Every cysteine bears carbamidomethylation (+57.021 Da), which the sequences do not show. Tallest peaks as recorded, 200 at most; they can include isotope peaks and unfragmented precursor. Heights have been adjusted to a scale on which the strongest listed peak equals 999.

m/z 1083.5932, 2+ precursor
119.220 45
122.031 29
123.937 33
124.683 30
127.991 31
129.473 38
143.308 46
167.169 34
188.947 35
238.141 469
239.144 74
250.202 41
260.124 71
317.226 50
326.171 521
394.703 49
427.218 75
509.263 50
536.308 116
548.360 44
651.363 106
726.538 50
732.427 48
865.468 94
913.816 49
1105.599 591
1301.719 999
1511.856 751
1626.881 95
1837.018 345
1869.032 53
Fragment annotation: 250.202 y2-H2O+, 326.171 internal PLD, 427.218 b4+, 536.308 internal PLDPL, 651.363 y12++, 865.468 b8+, 1105.599 y10+, 1301.719 y12+, 1511.856 y14+, 1626.881 y15+, 1837.018 y17+
Suggested sequence: SELPLDPLPVPTEEGNPLLK[Label:13C(6)15N(2)] (confidence 0.90)
Mods: a heavy SILAC label on K20 | Elemental formula: C92[13C]6H160N20[15N]2O32 | Error: +0.3 ppm | Taxon: Homo sapiens

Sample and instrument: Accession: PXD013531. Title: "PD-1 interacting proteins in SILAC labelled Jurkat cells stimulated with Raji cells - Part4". Species sampled: Homo sapiens. Sample conditions: strain: Jurkat T cells with heavy-labelled Raji B cells; material: PD-1-OST affinity-purified complexes from cell lysate; extract: Strep-Tactin affinity purification. The proteins underwent trypsin digestion. Source instrument: Orbitrap Fusion Lumos. Fragment peaks have been charge-reduced to 1+ wherever their charge could be determined.